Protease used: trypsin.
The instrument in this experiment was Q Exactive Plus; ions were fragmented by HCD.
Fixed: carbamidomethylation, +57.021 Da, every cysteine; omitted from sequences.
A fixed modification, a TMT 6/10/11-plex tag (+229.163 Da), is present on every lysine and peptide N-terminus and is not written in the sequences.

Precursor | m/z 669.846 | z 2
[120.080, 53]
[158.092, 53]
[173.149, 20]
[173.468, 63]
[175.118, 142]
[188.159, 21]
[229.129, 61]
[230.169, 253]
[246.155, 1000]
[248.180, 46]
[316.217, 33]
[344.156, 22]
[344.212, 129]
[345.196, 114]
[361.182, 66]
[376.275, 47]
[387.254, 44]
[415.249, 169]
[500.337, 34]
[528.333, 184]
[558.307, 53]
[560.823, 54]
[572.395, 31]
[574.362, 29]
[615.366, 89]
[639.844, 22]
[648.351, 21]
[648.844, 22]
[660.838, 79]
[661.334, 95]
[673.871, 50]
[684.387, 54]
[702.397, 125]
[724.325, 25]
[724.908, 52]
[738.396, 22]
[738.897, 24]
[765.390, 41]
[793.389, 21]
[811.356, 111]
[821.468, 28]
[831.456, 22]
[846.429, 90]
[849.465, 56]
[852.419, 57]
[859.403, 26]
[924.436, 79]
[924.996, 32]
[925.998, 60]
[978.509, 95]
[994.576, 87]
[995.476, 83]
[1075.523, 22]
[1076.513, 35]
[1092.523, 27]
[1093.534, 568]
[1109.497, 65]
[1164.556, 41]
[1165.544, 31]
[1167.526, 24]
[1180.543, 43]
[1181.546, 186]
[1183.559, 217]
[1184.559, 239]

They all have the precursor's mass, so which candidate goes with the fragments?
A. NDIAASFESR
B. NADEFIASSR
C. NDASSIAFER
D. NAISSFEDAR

D (NAISSFEDAR). Totals of matched b and y ions: 4 for A, 6 for B, 4 for C and 15 for D.

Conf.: confident
Assignments:
y1 175.118
y2 246.155
y3 361.182
y6 724.325
y7 811.356
y8 924.436
y9 995.476
b1 344.212
b2 415.249
b3 528.333
b4 615.366
b5 702.397
b6 849.465
b7 978.509
b8 1093.534
y1-NH3 158.092
y2-NH3 229.129
y3-NH3 344.156
b5-H2O 684.387
b6-H2O 831.456
b8-H2O 1075.523
b8-NH3 1076.513
a1 316.217
a2 387.254
a3 500.337
a6 821.468
p-H2O^2 660.838
p-NH3^2 661.334
imm(F) 120.080
tag ion 230.169